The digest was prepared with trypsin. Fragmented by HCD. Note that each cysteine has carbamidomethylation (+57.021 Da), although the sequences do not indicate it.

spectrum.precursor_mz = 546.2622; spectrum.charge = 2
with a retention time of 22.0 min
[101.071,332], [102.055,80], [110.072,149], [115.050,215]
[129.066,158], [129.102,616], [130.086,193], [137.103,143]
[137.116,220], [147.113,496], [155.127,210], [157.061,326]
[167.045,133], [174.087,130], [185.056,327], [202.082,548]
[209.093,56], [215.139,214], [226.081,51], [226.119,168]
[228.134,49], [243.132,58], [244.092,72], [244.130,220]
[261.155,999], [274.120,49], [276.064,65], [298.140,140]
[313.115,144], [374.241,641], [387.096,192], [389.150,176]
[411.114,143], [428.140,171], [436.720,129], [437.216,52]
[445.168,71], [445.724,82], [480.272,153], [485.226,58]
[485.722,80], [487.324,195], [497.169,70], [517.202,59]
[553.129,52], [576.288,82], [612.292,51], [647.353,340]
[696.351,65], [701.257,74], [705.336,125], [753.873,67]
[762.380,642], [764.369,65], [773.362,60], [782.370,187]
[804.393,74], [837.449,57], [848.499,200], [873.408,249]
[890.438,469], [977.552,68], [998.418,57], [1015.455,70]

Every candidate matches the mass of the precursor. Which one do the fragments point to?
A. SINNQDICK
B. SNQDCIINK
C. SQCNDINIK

Answer: B
Matches (b and y ions) = 1 for A, 10 for B and 3 for C.

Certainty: very high, 99%
Fragment matches: 101.07 (immonium Q); 129.10 (y1-H2O+); 130.09 (y1-NH3+); 147.11 (y1+); 174.09 (a2+); 185.06 (b2-NH3+); 202.08 (b2+); 228.13 (internal IN); 244.09 (internal QD); 244.13 (y2-NH3+); 261.16 (y2+); 274.12 (internal CI); 276.06 (internal DC); 313.12 (b3-NH3+); 374.24 (y3+); 389.15 (internal DCI); 428.14 (b4-NH3+); 436.72 (y7-H2O++); 445.17 (b4+); 445.72 (y7++); 487.32 (y4+); 647.35 (y5+); 701.26 (b6-NH3+); 762.38 (y6+); 873.41 (y7-NH3+); 890.44 (y7+)